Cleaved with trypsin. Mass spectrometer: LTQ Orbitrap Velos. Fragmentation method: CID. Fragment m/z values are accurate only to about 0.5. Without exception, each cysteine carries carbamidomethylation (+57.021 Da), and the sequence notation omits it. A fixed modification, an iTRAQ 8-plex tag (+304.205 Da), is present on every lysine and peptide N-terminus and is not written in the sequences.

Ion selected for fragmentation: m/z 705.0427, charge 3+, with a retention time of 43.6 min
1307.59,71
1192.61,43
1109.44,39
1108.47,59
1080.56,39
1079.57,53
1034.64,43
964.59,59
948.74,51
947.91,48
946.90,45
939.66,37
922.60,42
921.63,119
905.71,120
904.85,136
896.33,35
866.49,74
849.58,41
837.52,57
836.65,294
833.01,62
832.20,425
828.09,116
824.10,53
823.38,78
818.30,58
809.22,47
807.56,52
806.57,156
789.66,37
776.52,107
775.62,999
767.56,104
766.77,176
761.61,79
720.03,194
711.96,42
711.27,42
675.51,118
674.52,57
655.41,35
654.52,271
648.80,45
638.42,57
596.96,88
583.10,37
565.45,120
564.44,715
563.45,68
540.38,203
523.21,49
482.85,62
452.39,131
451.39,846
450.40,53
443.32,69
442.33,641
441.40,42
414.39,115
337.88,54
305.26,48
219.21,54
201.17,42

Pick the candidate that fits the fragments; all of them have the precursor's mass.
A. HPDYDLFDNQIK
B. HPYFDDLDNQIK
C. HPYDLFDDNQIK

Selected: B, HPYFDDLDNQIK.

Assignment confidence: 99%
Peak assignments:
- 414.39: a1
- 442.33: b1
- 443.32: b1+i
- 451.39: y1
- 452.39: y1+i
- 482.85: b5²⁺
- 540.38: b6²⁺
- 564.44: y2
- 565.45: y2+i
- 596.96: b7²⁺
- 654.52: b8²⁺
- 675.51: y3-NH3
- 766.77: b10-H2O²⁺ or b10-NH3²⁺
- 775.62: b10²⁺
- 806.57: y4
- 807.56: y4+i
- 832.20: b11²⁺
- 836.65: y11²⁺
- 849.58: b4
- 921.63: y5
- 922.60: y5+i
- 964.59: b5
- 1034.64: y6
- 1079.57: b6
- 1080.56: b6+i
- 1192.61: b7
- 1307.59: b8